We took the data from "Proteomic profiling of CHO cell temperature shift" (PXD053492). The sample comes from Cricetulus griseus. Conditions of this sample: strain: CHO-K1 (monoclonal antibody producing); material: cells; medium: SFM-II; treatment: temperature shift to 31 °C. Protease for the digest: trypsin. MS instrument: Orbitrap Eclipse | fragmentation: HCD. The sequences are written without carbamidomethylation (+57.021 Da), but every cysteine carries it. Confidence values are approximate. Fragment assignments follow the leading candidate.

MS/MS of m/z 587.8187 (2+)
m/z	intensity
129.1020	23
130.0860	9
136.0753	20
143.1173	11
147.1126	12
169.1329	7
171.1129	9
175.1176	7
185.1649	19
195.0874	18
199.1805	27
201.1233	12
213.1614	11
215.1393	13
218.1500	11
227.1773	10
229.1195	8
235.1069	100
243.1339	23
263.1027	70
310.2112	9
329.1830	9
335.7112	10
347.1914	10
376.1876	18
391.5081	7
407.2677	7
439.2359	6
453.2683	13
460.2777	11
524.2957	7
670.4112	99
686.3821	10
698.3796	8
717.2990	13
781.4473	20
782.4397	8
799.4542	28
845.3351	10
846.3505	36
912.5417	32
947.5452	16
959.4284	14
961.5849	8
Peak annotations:
129.1020: y(1)-H2O
130.0860: y(1)-NH3
147.1126: y(1)
199.1805: LL-CO internal
201.1233: y(2)-NH3
215.1393: LE-CO internal
218.1500: y(2)
227.1773: LL internal
235.1069: a(2)
243.1339: LE internal
263.1027: b(2)
329.1830: y(3)-H2O
335.7112: y(6)^2+
347.1914: y(3)
376.1876: b(3)
453.2683: LEPL internal
460.2777: y(4)
670.4112: y(6)
781.4473: y(7)-H2O
782.4397: y(7)-NH3
799.4542: y(7)
912.5417: y(8)
Peptide call: DFLEPLLEAK
P(correct): 99%
Calculated monoisotopic mass: 1173.6281 Da | Precursor mass error: -4.5 ppm | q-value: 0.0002